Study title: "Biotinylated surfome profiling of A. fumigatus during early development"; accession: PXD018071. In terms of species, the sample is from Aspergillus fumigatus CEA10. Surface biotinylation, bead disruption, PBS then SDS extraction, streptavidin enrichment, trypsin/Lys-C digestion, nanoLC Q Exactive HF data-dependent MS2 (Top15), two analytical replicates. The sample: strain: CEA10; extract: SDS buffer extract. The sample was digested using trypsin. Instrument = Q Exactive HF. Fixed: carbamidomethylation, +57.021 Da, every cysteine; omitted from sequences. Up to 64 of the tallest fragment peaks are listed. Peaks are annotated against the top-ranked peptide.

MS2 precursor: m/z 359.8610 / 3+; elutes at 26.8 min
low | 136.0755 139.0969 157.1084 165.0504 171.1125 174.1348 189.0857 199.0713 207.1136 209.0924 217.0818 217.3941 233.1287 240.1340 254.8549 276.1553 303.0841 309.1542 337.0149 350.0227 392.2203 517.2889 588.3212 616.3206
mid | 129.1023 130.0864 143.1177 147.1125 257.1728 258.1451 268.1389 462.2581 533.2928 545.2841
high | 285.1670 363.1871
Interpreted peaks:
147.1125 y1 +K
276.1553 y2 +E
363.1871 y3 +S
462.2581 y4 +V
533.2928 y5 +A
285.1670 b2 +RQ
545.2841 b4 +PY
616.3206 b5 +A
129.1023 y1-H2O
130.0864 y1-NH3
258.1451 y2-H2O
268.1389 b2-NH3
257.1728 a2
517.2889 a4
588.3212 a5
143.1177 int(AV-CO)
171.1125 int(AV)
189.0857 int(SE-CO)
199.0713 int(SE-H2O)
217.0818 int(SE)
136.0755 Y immonium
Proposed peptides: {"RQPYAVSEK": "99%"}
Chemical formula: C47H76N14O15 | Theoretical neutral mass: 1076.5615 Da | Precursor error: -0.3 ppm | Matched intensity: 85% | Cleavages seen: 6 of 8 | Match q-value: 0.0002 | Protein: Large ribosomal subunit protein uL4 C-terminal domain-containing protein (KXV57_006078, A0A229XRB6) | Observed mass: 1076.561 Da